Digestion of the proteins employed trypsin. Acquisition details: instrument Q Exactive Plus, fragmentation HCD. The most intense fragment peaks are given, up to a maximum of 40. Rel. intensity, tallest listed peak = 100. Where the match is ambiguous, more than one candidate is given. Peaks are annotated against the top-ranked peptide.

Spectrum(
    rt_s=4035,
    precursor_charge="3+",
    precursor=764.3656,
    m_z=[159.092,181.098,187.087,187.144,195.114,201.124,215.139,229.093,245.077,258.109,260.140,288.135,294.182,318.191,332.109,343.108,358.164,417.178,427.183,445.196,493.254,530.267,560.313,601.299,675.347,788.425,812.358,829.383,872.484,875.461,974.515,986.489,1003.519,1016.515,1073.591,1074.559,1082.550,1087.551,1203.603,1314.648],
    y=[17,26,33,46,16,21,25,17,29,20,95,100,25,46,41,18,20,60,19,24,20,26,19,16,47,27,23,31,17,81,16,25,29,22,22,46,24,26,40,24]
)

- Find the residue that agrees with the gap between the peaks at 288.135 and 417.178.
  Observed 129.043, residue mass 129.043, matched to glutamate (E).

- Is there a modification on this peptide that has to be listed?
  Yes. What should be reported: a heavy SILAC label on K19.

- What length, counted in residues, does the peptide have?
  Residue count: 19.

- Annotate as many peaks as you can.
  318.191 y2 +YK[Label:13C(6)15N(2)], 560.313 y4 +EI, 675.347 y5 +D, 788.425 y6 +I, 875.461 y7 +S, 1003.519 y8 +Q, 1074.559 y9 +A, 1203.603 y10 +E, 288.135 b2 +TW, 417.178 b3 +E, 530.267 b4 +L, 601.299 b5 +A, 829.383 b7 +NN, 986.489 y8-NH3, 493.254 y8-H2O 2+, 1314.648 y11-NH3, 812.358 b7-NH3, 260.140 a2, 201.124 SI internal, 229.093 NN internal, 245.077 DE internal, 258.109 QE internal, 358.164 IDE internal, 445.196 SIDE internal, 159.092 imm. W

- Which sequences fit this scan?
  TWELANNMQEAQSIDEIYK[Label:13C(6)15N(2)] (prob. 99%)

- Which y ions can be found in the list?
  y2, y4, y5, y6, y7, y8, y9 and y10.